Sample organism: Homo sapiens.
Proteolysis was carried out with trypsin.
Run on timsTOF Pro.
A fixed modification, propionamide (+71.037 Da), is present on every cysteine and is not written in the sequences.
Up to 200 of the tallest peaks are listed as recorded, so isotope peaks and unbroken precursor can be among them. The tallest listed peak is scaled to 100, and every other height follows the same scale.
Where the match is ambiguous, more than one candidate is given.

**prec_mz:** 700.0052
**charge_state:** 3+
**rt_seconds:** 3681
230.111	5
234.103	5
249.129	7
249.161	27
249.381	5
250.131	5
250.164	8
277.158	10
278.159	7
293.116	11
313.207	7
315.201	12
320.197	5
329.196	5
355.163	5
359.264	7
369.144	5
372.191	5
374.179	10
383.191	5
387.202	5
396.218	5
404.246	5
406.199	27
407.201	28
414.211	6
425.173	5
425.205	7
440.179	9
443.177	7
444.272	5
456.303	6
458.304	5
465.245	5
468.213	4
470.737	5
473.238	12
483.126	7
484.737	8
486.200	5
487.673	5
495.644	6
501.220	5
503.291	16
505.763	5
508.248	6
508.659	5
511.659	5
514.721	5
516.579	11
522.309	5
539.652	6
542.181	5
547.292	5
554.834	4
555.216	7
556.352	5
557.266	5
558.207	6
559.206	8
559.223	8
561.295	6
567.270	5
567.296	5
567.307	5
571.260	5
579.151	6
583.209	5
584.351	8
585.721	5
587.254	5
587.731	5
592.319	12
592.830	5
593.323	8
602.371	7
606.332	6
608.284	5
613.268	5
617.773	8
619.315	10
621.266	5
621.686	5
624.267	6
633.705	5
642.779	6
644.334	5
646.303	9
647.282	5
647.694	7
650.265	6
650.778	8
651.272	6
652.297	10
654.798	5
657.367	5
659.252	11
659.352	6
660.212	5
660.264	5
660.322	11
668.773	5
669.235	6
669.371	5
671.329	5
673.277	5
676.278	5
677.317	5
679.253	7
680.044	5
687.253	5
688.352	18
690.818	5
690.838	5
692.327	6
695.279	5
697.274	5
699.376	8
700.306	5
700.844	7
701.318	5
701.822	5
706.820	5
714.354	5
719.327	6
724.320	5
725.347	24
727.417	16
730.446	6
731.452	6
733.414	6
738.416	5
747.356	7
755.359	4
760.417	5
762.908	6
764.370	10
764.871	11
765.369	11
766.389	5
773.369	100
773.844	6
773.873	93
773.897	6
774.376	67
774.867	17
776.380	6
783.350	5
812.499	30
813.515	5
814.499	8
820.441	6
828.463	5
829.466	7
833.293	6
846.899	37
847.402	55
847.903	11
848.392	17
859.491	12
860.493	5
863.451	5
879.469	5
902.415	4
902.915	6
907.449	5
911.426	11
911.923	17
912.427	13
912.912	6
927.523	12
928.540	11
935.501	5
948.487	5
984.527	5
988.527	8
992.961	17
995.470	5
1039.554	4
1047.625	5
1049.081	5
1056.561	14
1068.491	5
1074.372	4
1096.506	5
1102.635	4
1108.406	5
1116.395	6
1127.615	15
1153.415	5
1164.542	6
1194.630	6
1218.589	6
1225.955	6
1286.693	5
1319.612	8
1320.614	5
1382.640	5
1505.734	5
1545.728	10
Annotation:
* 359.264 = y3 +LVK
* 730.446 = y6 +ENK
* 859.491 = y7 +E
* 988.527 = y8 +E
* 1218.589 = y10 +DD
* 660.322 = y11++ +T
* 1545.728 = y13 +PE
* 773.369 = y13++
* 846.899 = y14++ +F
* 911.426 = y15++ +E
* 992.961 = y16++ +Y
* 277.158 = b2 +IY
* 406.199 = b3 +E
* 764.370 = y13-H2O++
* 902.415 = y15-H2O++
* 902.915 = y15-NH3++
* 249.161 = a2
* 372.191 = int. ENK
* 443.177 = int. PETD
* 558.207 = int. PETDD
* 687.253 = int. PETDDE
* 250.164 = a2 iso1
* 764.871 = y13-H2O++ iso1
* 765.369 = y13-H2O++ iso2
* 773.873 = y13++ iso1
* 774.376 = y13++ iso2
* 847.402 = y14++ iso1
* 847.903 = y14++ iso2
* 860.493 = y7 iso1
* 911.923 = y15++ iso1
* 912.427 = y15++ iso2
Interpretation: IYEFPETDDEEENKLVK
Probability: 99%
PTMs: none
Calculated mass: 2096.9790 Da
Precursor error: +7.0 ppm
Matched intensity: 35%
Backbone bonds with an ion: 10 of 16
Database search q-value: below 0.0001
Protein match: Septin-7 (SEPTIN7, Q16181)
Taxon: Homo sapiens
Measured neutral mass: 2096.994 Da